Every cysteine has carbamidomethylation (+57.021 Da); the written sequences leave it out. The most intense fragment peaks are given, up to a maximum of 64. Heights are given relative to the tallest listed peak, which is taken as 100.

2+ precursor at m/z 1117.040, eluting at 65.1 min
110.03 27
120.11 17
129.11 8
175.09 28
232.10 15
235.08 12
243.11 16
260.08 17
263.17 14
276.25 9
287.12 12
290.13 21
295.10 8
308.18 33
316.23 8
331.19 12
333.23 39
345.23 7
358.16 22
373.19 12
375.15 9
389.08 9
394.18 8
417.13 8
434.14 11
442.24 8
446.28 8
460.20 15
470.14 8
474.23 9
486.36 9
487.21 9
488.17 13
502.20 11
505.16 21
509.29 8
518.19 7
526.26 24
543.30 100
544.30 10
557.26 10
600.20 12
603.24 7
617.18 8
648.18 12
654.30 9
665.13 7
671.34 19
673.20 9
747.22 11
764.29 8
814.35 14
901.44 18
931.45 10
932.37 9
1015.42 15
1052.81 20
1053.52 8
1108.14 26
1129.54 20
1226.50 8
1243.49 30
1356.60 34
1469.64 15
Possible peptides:
1. FDGNACVILNNNSE[Methyl]QPIGTR 90%
Mods: methylation on E14; Elemental formula: C93H149N29O33S; Bonds covered: 17 of 19; Observed mass: 2232.065 Da
Explained peaks: 175.09 is y1 +R, 276.25 is y2 +T, 333.23 is y3 +G, 446.28 is y4 +I, 543.30 is y5 +P, 671.34 is y6 +Q, 814.35 is y7 +E[Methyl], 901.44 is y8 +S, 1015.42 is y9 +N, 1129.54 is y10 +N, 1243.49 is y11 +N, 1356.60 is y12 +L, 1469.64 is y13 +I, 263.17 is b2 +FD, 434.14 is b4 +GN, 505.16 is b5 +A, 665.13 is b6 +C, 764.29 is b7 +V, 526.26 is y5-NH3, 654.30 is y6-NH3, 1226.50 is y11-NH3, 417.13 is b4-NH3, 487.21 is b5-H2O, 488.17 is b5-NH3, 648.18 is b6-NH3, 747.22 is b7-NH3, 235.08 is a2, 1108.14 is parent-H2O++, 544.30 is y5 isotope

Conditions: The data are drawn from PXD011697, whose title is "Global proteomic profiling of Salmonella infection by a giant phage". Biological source: Salmonella phage SPN3US. Conditions of this sample: material: cells; medium: M9CA medium with glucose. Proteins were proteolysed with trypsin. The instrument used was Orbitrap Fusion Lumos. Fragment m/z values are accurate only to about 0.5.